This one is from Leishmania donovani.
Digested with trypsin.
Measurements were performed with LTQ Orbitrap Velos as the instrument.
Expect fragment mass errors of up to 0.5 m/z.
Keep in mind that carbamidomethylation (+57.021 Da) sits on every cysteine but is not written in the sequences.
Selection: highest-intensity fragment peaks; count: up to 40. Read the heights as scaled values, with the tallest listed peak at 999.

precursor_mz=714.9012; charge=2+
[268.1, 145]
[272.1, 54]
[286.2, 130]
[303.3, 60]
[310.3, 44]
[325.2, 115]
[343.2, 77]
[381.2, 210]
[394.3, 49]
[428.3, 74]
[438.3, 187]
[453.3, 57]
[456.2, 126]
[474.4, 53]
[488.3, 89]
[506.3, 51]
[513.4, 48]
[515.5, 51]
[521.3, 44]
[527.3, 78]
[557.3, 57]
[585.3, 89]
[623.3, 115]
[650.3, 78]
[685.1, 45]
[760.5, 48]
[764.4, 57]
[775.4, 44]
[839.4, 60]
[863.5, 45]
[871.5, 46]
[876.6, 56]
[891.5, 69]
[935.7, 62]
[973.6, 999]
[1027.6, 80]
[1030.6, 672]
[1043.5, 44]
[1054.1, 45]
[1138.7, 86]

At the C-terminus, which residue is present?
Residue: arginine (R).

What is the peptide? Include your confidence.
- AITLGPYPQLEAR (almost certain)

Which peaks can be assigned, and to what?
268.1 (b3-18); 286.2 (b3); 381.2 (b4-18); 428.3 (a5); 438.3 (b5-18); 456.2 (b5); 488.3 (y4); 623.3 (y11^2); 876.6 (y7); 973.6 (y8); 1030.6 (y9)

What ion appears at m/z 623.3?
The ion observed at m/z 623.3 is y11^2. It represents the last 11 residues (TLGPYPQLEAR), charge 2+.

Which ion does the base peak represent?
The peak at m/z 973.6 belongs to y8, i.e. the last 8 residues (PYPQLEAR), charge 1+.

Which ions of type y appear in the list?
y4, y7, y8, y9 and y11.

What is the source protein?
Acetyl-CoA carboxylase, putative (LdCL_310039100, A0A3Q8IIV7), residues 1405 to 1417 (other genes whose proteins hold it: 4).